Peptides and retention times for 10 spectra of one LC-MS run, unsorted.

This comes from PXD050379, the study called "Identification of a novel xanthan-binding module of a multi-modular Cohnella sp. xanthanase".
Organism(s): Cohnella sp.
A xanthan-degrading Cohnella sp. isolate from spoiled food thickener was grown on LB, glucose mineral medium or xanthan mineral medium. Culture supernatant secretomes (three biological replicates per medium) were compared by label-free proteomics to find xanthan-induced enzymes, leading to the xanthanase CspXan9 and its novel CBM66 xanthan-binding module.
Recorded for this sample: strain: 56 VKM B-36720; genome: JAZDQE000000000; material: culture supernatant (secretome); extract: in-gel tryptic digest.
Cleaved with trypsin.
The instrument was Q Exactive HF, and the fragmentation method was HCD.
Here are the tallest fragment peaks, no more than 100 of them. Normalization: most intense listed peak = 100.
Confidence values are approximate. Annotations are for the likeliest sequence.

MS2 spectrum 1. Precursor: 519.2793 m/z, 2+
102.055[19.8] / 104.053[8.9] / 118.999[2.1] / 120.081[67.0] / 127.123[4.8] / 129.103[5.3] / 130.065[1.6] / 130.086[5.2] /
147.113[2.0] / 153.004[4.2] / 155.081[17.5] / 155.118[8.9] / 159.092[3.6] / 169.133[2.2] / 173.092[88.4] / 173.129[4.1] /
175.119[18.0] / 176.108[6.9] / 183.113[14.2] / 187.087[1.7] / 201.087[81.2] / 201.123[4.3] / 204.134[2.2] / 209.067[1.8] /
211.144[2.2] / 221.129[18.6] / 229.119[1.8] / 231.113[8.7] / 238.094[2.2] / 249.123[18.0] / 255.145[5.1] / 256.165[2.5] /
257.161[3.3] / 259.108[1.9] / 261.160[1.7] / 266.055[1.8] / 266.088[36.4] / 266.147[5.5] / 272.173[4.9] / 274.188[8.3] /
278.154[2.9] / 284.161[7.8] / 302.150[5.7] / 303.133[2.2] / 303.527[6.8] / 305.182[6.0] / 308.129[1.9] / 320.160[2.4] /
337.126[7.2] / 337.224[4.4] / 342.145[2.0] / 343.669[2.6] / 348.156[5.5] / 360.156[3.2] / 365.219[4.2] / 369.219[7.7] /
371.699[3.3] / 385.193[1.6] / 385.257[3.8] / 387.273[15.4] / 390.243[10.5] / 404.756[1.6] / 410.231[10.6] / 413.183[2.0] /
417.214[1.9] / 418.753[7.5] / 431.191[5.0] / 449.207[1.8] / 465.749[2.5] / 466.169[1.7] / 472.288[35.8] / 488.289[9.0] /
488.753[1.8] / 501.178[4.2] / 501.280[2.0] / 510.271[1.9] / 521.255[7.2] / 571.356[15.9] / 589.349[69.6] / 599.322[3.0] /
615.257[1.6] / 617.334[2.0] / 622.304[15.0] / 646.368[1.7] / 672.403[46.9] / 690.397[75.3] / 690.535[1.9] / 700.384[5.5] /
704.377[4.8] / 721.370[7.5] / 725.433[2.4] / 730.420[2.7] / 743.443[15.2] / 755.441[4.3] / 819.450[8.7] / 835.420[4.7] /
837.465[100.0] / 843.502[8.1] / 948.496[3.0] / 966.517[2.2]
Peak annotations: 837.465 -> y7 | 173.092 -> a2 | 201.087 -> b2 | 690.397 -> y6 | 589.349 -> y5 | 120.081 -> imm F | 102.055 -> imm E | 221.129 -> FT-CO internal | 175.119 -> y1 | 249.123 -> FT internal | 387.273 -> y3 | 410.231 -> y7-H2O 2+ | 104.053 -> imm M | 819.450 -> y7-H2O | 231.113 -> FT-H2O internal | 274.188 -> y2 | 348.156 -> b3 | 431.191 -> b4-H2O | 257.161 -> y2-NH3 | 948.496 -> y8-H2O | 320.160 -> a3 | 966.517 -> y8 | 417.214 -> TAML internal | 510.271 -> prec-H2O 2+ | 449.207 -> b4
ID: AEFTAMLVR
ID confidence: confident, 99%
Competing matches: none found
RT (min): 50.9

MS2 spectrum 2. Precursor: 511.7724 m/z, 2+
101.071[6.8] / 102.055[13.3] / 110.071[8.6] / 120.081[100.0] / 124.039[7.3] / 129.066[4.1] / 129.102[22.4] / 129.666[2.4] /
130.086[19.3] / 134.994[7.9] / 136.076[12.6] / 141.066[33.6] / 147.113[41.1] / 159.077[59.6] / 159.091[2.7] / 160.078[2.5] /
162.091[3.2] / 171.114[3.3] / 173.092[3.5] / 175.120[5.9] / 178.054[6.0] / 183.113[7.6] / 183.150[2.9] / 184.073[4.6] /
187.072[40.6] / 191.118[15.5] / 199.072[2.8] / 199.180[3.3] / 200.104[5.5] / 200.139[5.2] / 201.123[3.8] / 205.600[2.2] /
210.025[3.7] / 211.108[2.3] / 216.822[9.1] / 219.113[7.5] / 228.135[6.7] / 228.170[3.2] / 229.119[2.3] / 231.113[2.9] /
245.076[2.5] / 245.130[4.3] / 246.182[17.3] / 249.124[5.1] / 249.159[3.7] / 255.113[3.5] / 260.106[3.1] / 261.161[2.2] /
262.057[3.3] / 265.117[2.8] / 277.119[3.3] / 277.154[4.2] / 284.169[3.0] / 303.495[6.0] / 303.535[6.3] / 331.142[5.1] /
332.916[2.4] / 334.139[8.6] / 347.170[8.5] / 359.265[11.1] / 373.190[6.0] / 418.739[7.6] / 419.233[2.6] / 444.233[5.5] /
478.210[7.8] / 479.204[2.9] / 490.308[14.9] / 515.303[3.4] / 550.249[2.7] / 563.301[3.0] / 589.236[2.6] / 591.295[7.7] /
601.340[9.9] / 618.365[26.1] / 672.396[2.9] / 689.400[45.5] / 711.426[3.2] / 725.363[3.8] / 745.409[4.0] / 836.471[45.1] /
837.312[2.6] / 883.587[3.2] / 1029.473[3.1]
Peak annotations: 120.081 -> imm F | 159.077 -> a2 | 689.400 -> y6 | 836.471 -> y7 | 147.113 -> y1 | 187.072 -> b2 | 618.365 -> y5 | 129.102 -> y1-H2O | 130.086 -> y1-NH3 | 246.182 -> y2 | 191.118 -> FA-CO internal | 490.308 -> y4 | 102.055 -> imm E | 359.265 -> y3 | 601.340 -> y5-NH3 | 334.139 -> b3 | 347.170 -> FAQ internal | 478.210 -> FAQM internal | 418.739 -> y7 2+ | 219.113 -> FA internal | 101.071 -> imm Q | 373.190 -> QML internal | 200.104 -> AQ internal | 249.124 -> EF-CO internal | 331.142 -> AQM internal | 245.130 -> ML internal | 277.119 -> EF internal | 228.170 -> y2-H2O | 260.106 -> QM internal | 160.078 -> a2 M+1
ID: GEFAQMLVK
ID confidence: confident, 99%
Competing matches: none found
RT (min): 48.3

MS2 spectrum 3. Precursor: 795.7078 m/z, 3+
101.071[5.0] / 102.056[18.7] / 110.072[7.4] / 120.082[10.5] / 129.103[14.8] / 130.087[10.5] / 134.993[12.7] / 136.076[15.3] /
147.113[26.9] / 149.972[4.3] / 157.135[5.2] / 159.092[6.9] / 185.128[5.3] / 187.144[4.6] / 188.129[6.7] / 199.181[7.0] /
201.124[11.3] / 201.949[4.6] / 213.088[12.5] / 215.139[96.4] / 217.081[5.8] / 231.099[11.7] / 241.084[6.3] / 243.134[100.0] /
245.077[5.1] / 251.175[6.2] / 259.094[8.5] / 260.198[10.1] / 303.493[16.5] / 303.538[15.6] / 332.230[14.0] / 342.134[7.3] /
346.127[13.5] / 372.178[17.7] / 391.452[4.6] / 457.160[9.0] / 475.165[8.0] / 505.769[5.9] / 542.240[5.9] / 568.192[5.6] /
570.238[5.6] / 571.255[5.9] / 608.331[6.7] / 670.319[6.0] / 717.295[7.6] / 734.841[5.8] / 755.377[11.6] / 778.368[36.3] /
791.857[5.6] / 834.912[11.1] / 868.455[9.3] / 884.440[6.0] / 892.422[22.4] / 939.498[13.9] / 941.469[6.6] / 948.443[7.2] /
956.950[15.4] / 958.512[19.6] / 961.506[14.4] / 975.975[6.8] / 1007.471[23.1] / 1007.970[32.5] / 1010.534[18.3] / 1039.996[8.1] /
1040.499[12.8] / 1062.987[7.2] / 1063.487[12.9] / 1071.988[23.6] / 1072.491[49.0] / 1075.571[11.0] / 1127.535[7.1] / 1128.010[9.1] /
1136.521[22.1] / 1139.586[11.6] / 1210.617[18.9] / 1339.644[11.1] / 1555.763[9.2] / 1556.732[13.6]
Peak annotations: 243.134 -> b2 | 215.139 -> a2 | 1072.491 -> y19 2+ M+1 | 778.368 -> y14 2+ | 1007.970 -> y18 2+ M+1 | 147.113 -> y1 | 1071.988 -> y19 2+ | 1007.471 -> y18 2+ | 892.422 -> y16 2+ | 1136.521 -> y20 2+ | 1210.617 -> y11 | 102.056 -> imm E | 1010.534 -> y9 | 372.178 -> b3 | 956.950 -> y17 2+ | 129.103 -> y1-H2O | 332.230 -> y3 | 939.498 -> y8 | 346.127 -> TED internal | 1063.487 -> y19-NH3 2+ | 1040.499 -> y19-CH4SO 2+ M+1 | 213.088 -> ET-H2O internal | 231.099 -> ET internal | 755.377 -> y6 | 1139.586 -> y10 | 201.124 -> IS internal | 1339.644 -> y12 | 834.912 -> y15 2+ | 120.082 -> imm F | 130.087 -> y1-NH3 | 868.455 -> y7 | 1128.010 -> y20-NH3 2+ | 259.094 -> EE internal | 1039.996 -> y19-CH4SO 2+ | 475.165 -> ETED internal | 717.295 -> b6 | 948.443 -> y17-NH3 2+ | 1062.987 -> y19-H2O 2+ | 608.331 -> y5 | 241.084 -> EE-H2O internal | 670.319 -> y12 2+ | 505.769 -> y9 2+ | 734.841 -> y13 2+ | 217.081 -> SE internal | 185.128 -> AL internal | 157.135 -> AL-CO internal | 245.077 -> ED internal
ID: IEETEDISEEAEAALM[Oxidation]EFGKK
ID confidence: confident, 99%
Competing matches: none found
RT (min): 58.9

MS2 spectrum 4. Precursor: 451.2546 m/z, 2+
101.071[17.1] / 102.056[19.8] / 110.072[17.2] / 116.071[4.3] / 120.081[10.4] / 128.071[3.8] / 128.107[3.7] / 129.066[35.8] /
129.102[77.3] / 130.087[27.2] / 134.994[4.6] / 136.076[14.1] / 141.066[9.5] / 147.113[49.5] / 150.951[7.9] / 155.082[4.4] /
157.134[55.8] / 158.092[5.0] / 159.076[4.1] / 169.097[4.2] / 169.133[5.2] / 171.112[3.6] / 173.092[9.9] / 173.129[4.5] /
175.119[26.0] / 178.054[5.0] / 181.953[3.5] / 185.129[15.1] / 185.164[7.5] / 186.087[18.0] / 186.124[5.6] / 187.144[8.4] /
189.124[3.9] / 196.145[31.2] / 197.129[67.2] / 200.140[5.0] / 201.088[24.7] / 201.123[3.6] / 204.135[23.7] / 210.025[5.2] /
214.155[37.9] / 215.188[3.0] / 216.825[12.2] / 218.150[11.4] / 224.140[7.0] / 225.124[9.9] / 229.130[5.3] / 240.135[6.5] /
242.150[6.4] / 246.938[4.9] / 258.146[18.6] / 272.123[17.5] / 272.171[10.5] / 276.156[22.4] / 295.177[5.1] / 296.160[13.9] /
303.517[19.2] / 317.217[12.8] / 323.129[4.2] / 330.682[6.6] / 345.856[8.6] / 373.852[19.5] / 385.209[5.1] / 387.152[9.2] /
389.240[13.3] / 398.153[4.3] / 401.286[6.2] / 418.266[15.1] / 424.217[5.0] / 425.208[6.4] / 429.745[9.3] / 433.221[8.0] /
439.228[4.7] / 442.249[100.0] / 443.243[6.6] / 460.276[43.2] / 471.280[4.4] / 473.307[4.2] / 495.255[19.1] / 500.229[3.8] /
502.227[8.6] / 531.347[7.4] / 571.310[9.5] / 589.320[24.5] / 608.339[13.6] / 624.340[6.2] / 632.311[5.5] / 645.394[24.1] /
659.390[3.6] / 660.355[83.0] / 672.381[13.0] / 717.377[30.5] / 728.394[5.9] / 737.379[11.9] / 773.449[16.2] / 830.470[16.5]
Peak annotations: 442.249 -> prec-H2O 2+ | 660.355 -> y6 | 129.102 -> y1-H2O | 147.113 -> y1 | 460.276 -> y4 | 214.155 -> a2 | 130.087 -> y1-NH3 | 589.320 -> y5 | 276.156 -> y2 | 102.056 -> imm E | 495.255 -> b5-H2O | 258.146 -> y2-H2O | 272.123 -> AEA internal | 101.071 -> a1 | 296.160 -> b3-NH3 | 608.339 -> b6-H2O | 389.240 -> y3 | 737.379 -> b7-H2O | 225.124 -> b2-NH3 | 571.310 -> y5-H2O | 224.140 -> b2-H2O | 330.682 -> y6 2+ | 242.150 -> b2 | 425.208 -> b4-NH3 | 295.177 -> b3-H2O | 385.209 -> IAEA internal | 424.217 -> b4-H2O
ID: QIAEALEK
ID confidence: confident, 99%
Competing matches: none found
RT (min): 33.5

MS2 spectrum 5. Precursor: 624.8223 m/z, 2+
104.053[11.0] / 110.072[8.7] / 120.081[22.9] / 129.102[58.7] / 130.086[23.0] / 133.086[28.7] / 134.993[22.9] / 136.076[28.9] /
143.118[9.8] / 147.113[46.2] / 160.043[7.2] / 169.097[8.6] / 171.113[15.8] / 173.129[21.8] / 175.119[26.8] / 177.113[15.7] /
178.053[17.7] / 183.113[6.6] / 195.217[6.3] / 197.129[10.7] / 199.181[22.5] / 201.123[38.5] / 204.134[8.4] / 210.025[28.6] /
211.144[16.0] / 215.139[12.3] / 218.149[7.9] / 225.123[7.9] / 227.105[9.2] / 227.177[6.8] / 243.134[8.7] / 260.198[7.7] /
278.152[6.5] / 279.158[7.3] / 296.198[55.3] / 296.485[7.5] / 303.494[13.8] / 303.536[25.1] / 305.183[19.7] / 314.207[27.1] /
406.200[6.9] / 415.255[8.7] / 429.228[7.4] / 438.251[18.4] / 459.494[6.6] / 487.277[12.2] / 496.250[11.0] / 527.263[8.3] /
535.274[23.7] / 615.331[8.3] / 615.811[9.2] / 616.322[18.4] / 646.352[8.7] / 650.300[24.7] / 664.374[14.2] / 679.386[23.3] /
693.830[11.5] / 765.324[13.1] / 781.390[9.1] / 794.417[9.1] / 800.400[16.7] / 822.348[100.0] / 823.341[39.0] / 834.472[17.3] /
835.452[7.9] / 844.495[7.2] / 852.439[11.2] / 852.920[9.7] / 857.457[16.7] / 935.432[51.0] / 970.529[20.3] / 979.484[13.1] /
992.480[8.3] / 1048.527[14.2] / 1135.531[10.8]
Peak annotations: 822.348 -> y8 | 129.102 -> y1-H2O | 296.198 -> b3-H2O | 935.432 -> y9 | 147.113 -> y1 | 201.123 -> b2 | 314.207 -> b3 | 650.300 -> y6 | 535.274 -> y5 | 130.086 -> y1-NH3 | 173.129 -> a2 | 305.183 -> y3 | 1048.527 -> y10 | 765.324 -> y7 | 615.811 -> prec-H2O 2+ | 204.134 -> y2 | 183.113 -> b2-H2O
ID: LSIIGDDTETGK
ID confidence: confident, 99%
Competing matches: none found
RT (min): 42.7

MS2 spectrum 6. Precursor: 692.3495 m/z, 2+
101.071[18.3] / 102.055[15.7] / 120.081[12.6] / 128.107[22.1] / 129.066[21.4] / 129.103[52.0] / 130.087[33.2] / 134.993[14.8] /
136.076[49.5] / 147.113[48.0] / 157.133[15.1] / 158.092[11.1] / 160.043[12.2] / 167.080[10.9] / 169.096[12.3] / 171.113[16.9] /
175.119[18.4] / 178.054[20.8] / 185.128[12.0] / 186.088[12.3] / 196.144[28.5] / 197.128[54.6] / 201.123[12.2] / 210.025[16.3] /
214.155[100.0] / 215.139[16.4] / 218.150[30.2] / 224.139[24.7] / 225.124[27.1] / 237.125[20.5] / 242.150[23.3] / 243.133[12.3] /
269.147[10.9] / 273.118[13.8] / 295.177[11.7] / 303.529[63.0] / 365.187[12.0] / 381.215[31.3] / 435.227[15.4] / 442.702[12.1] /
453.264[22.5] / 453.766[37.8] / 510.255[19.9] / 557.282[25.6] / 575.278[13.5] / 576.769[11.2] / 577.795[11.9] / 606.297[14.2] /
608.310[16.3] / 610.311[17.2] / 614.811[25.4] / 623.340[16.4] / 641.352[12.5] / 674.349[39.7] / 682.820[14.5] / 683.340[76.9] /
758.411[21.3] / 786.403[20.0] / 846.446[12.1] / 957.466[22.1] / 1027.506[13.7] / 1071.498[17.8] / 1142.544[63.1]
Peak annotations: 214.155 -> a2 | 683.340 -> prec-H2O 2+ | 1142.544 -> y10 | 129.103 -> y1-H2O | 136.076 -> imm Y | 147.113 -> y1 | 130.087 -> y1-NH3 | 381.215 -> y3 | 218.150 -> y2 | 225.124 -> b2-NH3 | 224.139 -> b2-H2O | 242.150 -> b2 | 957.466 -> y8 | 786.403 -> y6 | 510.255 -> y4 | 101.071 -> a1 | 623.340 -> y5 | 215.139 -> IE-CO internal | 102.055 -> imm E | 157.133 -> IA-CO internal | 186.088 -> AN internal | 243.133 -> IE internal | 201.123 -> y2-NH3 | 185.128 -> IA internal | 295.177 -> b3-H2O | 158.092 -> AN-CO internal
ID: QIANGNYIEYAK
ID confidence: confident, 99%
Competing matches: none found
RT (min): 40.9

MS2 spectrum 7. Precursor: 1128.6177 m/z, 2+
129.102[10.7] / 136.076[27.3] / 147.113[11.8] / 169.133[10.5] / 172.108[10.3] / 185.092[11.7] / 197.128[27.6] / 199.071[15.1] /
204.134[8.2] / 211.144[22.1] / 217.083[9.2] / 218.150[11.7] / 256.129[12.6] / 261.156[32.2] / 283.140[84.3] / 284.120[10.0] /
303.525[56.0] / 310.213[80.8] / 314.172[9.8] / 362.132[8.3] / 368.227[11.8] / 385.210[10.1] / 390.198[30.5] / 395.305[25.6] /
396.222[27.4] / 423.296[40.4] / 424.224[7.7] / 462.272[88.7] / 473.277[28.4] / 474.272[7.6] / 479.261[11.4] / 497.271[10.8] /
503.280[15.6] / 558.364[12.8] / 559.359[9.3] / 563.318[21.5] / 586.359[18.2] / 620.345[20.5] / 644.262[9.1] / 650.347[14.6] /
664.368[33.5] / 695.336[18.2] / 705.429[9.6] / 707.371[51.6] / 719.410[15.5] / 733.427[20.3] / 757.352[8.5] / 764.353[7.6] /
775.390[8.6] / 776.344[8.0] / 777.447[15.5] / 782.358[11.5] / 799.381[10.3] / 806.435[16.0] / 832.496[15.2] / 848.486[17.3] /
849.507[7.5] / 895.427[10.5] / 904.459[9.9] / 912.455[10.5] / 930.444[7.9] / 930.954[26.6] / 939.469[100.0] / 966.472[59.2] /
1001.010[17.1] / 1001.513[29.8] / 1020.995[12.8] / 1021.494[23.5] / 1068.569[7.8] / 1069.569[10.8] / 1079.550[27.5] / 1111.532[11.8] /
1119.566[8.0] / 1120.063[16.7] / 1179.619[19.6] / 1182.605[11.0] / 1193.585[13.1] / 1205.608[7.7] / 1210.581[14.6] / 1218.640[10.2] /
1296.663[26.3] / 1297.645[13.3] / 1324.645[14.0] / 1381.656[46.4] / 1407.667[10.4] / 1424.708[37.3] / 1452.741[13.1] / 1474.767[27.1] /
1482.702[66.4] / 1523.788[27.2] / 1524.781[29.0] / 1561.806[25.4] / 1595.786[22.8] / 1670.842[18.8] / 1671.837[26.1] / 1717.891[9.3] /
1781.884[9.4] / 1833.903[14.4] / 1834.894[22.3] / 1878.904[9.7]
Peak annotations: 462.272 -> y4 | 310.213 -> b3 | 423.296 -> b4 | 1424.708 -> y13 | 664.368 -> y6 | 1524.781 -> y14 M+1 | 473.277 -> PVIY internal | 136.076 -> imm Y | 1523.788 -> y14 | 1296.663 -> y12 | 1671.837 -> y15 M+1 | 1834.894 -> y16 M+1 | 211.144 -> b2 | 563.318 -> y5 | 620.345 -> PVIYF internal | 733.427 -> b6 | 1670.842 -> y15 | 586.359 -> b5 | 848.486 -> y8 | 719.410 -> PVIYFV internal | 777.447 -> y7 | 832.496 -> b7 | 1833.903 -> y16 | 558.364 -> a5 | 147.113 -> y1 | 218.150 -> y2 | 1182.605 -> y11 | 129.102 -> y1-H2O | 1407.667 -> y13-NH3 | 705.429 -> a6 | 1068.569 -> y10 | 424.224 -> IYF internal
ID: LPVIYFVQNNGYAITTPFAK
ID confidence: fairly confident, 90%
Competing matches: none found
RT (min): 62.4

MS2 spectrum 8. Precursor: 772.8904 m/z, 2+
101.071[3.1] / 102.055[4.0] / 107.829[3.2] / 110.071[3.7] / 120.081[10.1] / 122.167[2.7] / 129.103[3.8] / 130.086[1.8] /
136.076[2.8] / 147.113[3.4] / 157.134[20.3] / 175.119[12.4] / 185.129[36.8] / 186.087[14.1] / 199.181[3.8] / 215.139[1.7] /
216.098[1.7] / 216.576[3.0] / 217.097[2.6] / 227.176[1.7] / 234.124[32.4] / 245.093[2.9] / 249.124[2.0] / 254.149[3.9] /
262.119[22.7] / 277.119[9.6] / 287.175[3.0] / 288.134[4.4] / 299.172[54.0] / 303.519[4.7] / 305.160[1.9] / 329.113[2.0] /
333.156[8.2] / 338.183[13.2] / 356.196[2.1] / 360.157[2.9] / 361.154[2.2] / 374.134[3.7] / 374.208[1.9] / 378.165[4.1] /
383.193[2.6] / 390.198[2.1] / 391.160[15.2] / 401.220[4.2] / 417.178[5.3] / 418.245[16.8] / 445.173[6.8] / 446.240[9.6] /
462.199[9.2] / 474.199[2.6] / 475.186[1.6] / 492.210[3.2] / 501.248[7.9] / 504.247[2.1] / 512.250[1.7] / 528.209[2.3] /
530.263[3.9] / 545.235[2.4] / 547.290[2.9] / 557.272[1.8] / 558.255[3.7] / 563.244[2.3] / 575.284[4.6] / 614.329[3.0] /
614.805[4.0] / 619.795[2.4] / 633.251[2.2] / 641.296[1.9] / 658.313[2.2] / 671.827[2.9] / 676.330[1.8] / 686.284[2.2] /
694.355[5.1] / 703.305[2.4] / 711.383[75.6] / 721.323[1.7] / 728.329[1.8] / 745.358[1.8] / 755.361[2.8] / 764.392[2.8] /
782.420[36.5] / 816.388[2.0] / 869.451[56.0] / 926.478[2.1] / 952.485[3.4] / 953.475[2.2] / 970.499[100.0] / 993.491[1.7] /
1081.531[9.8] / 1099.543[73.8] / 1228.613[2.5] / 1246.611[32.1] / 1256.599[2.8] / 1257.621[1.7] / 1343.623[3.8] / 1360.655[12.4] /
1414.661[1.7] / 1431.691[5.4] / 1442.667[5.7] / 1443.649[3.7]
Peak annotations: 970.499 -> y8 | 711.383 -> y5 | 1099.543 -> y9 | 869.451 -> y7 | 299.172 -> b3 | 185.129 -> b2 | 782.420 -> y6 | 234.124 -> NF-CO internal | 1246.611 -> y10 | 262.119 -> NF internal | 157.134 -> a2 | 418.245 -> a4 | 391.160 -> NFE internal | 186.087 -> AN internal | 338.183 -> y2 | 175.119 -> y1 | 1360.655 -> y11 | 120.081 -> imm F | 1081.531 -> y9-H2O | 446.240 -> b4 | 277.119 -> FE internal | 462.199 -> ANFE internal | 333.156 -> ANF internal | 501.248 -> y3 | 1431.691 -> y12 | 694.355 -> y5-NH3 | 575.284 -> b5 | 378.165 -> FET internal | 102.055 -> imm E | 614.805 -> y10-H2O 2+ | 1343.623 -> y11-NH3 | 558.255 -> b5-NH3 | 952.485 -> y8-H2O | 492.210 -> NFET internal | 614.329 -> y4 | 671.827 -> y11-H2O 2+ | 360.157 -> FET-H2O internal | 547.290 -> a5 | 136.076 -> imm Y | 953.475 -> y8-NH3 | 249.124 -> FE-CO internal | 816.388 -> b8-H2O | 374.208 -> PLY internal | 557.272 -> b5-H2O | 745.358 -> b7-H2O | 676.330 -> b6 | 1414.661 -> y12-NH3
ID: IANFETSAPLYYR
ID confidence: confident, 99%
Competing matches: none found
RT (min): 49.7

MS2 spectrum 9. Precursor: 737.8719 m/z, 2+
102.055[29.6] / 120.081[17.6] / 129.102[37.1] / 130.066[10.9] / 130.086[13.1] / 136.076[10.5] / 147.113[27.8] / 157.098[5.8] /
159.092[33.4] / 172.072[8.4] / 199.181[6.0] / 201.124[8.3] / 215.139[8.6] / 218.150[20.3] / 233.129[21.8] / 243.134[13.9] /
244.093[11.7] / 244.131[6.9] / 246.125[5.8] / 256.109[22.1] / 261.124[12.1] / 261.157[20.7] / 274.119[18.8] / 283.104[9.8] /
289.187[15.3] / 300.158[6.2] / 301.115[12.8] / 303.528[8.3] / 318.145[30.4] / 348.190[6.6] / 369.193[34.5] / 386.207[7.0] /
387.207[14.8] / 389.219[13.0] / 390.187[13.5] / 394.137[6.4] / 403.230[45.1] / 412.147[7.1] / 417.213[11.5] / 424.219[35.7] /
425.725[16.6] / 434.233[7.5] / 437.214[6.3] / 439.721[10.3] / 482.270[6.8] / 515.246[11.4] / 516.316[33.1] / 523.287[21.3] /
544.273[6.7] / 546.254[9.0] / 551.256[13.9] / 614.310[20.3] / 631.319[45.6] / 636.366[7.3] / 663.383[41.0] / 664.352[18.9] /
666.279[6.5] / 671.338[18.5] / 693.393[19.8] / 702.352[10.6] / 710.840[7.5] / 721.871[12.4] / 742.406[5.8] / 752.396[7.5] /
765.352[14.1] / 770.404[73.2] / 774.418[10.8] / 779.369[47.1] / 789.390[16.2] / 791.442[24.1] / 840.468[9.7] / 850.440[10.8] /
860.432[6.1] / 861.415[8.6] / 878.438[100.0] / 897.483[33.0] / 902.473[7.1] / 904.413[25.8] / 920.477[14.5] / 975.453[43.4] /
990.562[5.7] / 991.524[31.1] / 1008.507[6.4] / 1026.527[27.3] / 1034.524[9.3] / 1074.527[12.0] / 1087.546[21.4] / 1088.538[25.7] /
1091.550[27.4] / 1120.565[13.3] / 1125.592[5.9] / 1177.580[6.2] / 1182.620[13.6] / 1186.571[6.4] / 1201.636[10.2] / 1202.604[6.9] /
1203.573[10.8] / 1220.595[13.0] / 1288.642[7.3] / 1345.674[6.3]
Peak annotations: 631.319 -> y5 | 975.453 -> y9 | 129.102 -> y1-H2O | 369.193 -> b3-H2O | 159.092 -> imm W | 147.113 -> y1 | 904.413 -> y8 | 1088.538 -> y10 | 256.109 -> b2-H2O | 274.119 -> b2 | 789.390 -> y7 | 387.207 -> b3 | 130.086 -> y1-NH3 | 702.352 -> y6 | 1201.636 -> y11 | 1288.642 -> y12 | 482.270 -> b4-H2O | 348.190 -> y3 | 246.125 -> a2
ID: WSLLADSAPWNSK
ID confidence: fairly confident, 95%
Competing matches: none found
Likely co-fragmented peptide: LGEHNIDVLEGNEQFINAAK/3 at m/z 737.71, with 218.150 -> y2 | 289.187 -> y3 | 300.158 -> b3 | 403.230 -> y4 | 437.214 -> b4 | 516.316 -> y5 | 551.256 -> b5 | 663.383 -> y6 | 779.369 -> b7 | 791.442 -> y7 | 878.438 -> b8 | 991.524 -> b9 | 1034.524 -> y9 | 1091.550 -> y10 | 1120.565 -> b10 | 1177.580 -> b11 | 1220.595 -> y11
RT (min): 56.9

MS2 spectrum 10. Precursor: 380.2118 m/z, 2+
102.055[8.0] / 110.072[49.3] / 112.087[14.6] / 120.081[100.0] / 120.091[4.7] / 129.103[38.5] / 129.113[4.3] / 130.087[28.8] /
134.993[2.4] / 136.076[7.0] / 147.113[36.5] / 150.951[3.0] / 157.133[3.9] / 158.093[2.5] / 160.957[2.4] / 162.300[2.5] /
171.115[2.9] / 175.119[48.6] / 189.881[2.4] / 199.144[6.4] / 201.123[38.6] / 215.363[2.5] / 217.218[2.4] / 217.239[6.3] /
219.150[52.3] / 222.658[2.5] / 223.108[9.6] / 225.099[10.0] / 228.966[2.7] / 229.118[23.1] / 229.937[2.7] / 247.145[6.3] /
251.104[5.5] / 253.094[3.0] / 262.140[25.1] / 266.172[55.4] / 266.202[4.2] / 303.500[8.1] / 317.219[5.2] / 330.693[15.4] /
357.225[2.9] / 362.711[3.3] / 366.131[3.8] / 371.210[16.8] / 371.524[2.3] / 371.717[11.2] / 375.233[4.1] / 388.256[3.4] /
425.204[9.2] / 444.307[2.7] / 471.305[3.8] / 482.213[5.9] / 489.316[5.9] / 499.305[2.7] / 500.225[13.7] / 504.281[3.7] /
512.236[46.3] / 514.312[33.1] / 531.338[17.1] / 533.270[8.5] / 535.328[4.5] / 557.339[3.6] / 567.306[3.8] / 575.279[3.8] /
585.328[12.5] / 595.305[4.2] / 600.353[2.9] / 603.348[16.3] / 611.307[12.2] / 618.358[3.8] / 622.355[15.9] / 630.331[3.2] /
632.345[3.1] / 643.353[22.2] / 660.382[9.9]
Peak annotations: 120.081 -> imm F | 110.072 -> imm H | 129.103 -> y1-H2O | 147.113 -> y1 | 130.087 -> y1-NH3 | 371.210 -> prec-H2O 2+ | 622.355 -> y6 | 500.225 -> b5 | 225.099 -> b2 | 482.213 -> b5-H2O | 317.219 -> y3 | 535.328 -> y5 | 595.305 -> b6-H2O | 388.256 -> y4
ID: HSFAGLK
ID confidence: confident, 99%
Competing matches: none found
RT (min): 29.5